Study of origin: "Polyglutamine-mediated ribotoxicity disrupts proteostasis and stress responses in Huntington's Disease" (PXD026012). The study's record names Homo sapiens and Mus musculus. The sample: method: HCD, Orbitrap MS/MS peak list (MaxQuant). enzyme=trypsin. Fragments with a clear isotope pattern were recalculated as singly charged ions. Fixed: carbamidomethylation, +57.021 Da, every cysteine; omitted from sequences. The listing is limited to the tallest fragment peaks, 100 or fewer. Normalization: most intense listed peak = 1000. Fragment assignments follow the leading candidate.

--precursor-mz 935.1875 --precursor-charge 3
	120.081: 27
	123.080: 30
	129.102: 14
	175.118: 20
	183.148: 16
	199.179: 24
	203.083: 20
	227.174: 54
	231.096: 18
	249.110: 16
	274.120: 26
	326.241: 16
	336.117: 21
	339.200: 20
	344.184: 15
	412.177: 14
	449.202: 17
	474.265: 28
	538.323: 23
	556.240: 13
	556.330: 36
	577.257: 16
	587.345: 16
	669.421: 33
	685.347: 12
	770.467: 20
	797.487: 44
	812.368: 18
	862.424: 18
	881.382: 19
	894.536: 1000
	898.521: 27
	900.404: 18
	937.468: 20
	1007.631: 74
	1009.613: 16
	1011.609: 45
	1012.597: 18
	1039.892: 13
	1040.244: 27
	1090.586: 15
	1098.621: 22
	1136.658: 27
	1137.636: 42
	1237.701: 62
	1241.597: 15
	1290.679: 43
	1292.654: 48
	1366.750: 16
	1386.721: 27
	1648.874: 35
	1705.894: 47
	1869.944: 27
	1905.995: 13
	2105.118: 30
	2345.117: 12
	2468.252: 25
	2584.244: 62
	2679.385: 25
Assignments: y1 (175.12); y4 (474.27); y5 (587.35); y7 (797.49); y8 (894.54); y9 (1007.63); y10 (1136.66); y11 (1237.70); y12 (1366.75); y15 (1648.87); y16 (1705.89); y18 (1906.00); b2 (227.17); b3 (326.24); b5 (556.33); b6 (669.42); b7 (770.47); b8 (898.52); b9 (1011.61); b10 (1098.62); b5-H2O (538.32); b11-H2O (1137.64); a2 (199.18); TE internal (231.10)
Peptide: LLVTELTQLSGPGQETELPPLLGLER - confident
Formula: C125H211N31O41; Backbone bonds with an ion: 18 of 25; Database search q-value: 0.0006; Protein: HAUS augmin-like complex subunit 4 (Haus4, Q8BFT2); Location: 119-144; Measured neutral mass: 2802.541 Da; Residues whose order the peaks leave open: T4-E5, P12-Q14, P20-L21, G23-E25